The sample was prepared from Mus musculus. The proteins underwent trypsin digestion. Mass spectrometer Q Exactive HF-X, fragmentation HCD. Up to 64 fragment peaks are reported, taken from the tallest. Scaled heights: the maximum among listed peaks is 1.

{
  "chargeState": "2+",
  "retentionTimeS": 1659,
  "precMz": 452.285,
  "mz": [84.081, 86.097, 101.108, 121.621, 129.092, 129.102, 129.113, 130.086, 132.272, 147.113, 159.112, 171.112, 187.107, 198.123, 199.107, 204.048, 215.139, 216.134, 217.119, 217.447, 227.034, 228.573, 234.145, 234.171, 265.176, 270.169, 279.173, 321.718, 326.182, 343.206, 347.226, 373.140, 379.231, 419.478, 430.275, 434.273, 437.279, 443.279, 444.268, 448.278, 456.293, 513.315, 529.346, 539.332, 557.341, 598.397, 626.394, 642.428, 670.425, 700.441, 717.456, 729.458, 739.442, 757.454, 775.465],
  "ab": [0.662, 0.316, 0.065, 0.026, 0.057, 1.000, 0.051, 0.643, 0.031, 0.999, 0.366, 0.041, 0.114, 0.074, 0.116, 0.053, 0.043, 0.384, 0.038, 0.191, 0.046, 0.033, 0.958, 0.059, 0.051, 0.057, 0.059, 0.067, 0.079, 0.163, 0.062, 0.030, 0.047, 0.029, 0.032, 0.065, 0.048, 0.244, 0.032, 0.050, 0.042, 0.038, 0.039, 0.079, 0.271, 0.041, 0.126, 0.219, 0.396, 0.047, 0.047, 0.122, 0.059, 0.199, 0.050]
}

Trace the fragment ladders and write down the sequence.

The precursor ion at m/z 452.285 carries charge 2+, so its neutral mass is 902.555 Da.

In the y series, reading runs from the C-terminus and begins at water plus a proton (19.018):
y1 147.113: +128.095 = K
y2 234.145: +87.032 = S
y3 347.226: +113.081 = L/I
y4 448.278: +101.052 = T
y6 717.456: +269.178 = a gap that may be L/I + R (this step gives no order)
From the last y ion up to MH+: 186.11 = a gap that may be S + V (this step gives no order)

The b ions, taken from the N-terminus, build up from a proton (1.007):
b2 187.107: +186.100 = a gap that may be S + V (this step gives no order)
b3 343.206: +156.099 = R
b4 456.293: +113.087 = L/I
b5 557.341: +101.048 = T
b6 670.425: +113.084 = L/I
b7 757.454: +87.029 = S
Delta mass, final b ion to full peptide (MH+ minus water): 128.10 = K

So far the sequence reads <gap 186.100>RLTLSK, with masses in place of the unread parts. L = Leu or Ile.

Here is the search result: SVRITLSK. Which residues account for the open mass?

SV accounts for the 186.100 gap (calc. 186.100).
The whole peptide comes to 902.555 Da, against 902.555 measured.

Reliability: 99%
Ion assignments: Imm-K-NH3 (84.081) | Imm-L/I (86.097) | Imm-K (101.108) | y1-H2O (129.102) | Imm-R (129.113) | y1-NH3 (130.086) | y1 (147.113) | a2 (159.112) | b2 (187.107) | IT internal (215.139) | y2-H2O (216.134) | y2-NH3 (217.119) | y2 (234.145) | b5-H2O++ (270.169) | b5++ (279.173) | b3-NH3 (326.182) | b3 (343.206) | y3 (347.226) | b7++ (379.231) | precursor-H2O++ (443.279) | y4 (448.278) | b4 (456.293) | a5 (529.346) | b5-H2O (539.332) | b5 (557.341) | a6 (642.428) | b6 (670.425) | y6-NH3 (700.441) | y6 (717.456) | a7 (729.458) | b7-H2O (739.442) | b7 (757.454)